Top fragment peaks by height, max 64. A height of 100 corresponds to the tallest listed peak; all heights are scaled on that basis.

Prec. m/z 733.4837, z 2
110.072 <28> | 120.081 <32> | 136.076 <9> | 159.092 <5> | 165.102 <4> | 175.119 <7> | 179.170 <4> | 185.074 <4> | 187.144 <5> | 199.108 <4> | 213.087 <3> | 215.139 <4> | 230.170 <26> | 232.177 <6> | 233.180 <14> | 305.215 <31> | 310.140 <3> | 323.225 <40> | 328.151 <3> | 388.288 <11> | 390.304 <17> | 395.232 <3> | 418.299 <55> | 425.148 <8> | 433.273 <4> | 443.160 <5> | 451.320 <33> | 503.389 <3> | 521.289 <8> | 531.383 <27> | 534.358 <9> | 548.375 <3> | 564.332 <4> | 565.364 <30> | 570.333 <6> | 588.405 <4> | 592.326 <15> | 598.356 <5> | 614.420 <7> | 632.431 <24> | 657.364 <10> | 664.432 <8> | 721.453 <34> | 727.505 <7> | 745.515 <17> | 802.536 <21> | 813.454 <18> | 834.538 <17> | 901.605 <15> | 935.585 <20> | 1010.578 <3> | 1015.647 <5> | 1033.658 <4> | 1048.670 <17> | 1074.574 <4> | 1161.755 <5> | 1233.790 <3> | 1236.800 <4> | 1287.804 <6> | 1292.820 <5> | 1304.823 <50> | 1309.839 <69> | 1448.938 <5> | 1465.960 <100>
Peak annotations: y_1 +K[+304.2071] (451.32), y_2 +N (565.36), y_3 +V (664.43), y_4 +G (721.45), y_5 +L (834.54), y_6 +T (935.59), y_7 +L (1048.67), b_1 +[+304.2071]-L (418.30), b_2 +L (531.38), b_3 +T (632.43), b_4 +L (745.52), b_5 +G (802.54), b_6 +V (901.61), b_7 +N (1015.65), b_3-H2O (614.42), b_4-H2O (727.51), a_1 (390.30), a_2 (503.39), parent (1465.96), whole tag (305.22)
Candidate: [+304.2071]-LLTLGVNK[+304.2071]
Assignment confidence: very high, 99%
Error: +0.2 ppm
Bonds covered: 7 of 7
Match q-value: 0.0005
From protein: Snake venom 5'-nucleotidase (NT5E, A0A9F2N001)
Taxon: Python bivittatus
Neutral mass: 1464.953 Da

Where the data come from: The sample was obtained from Python bivittatus. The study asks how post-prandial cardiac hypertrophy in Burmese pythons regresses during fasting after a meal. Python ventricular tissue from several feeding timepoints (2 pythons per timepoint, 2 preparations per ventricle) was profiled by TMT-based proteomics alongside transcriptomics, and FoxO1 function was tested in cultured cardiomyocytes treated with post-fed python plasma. Experimental condition: material: heart ventricle tissue; mixed: pooled feeding timepoints (TMT multiplex). The protease used was trypsin. MS/MS acquired on Q Exactive HF-X. Note that fragments of known charge are reported as if singly charged.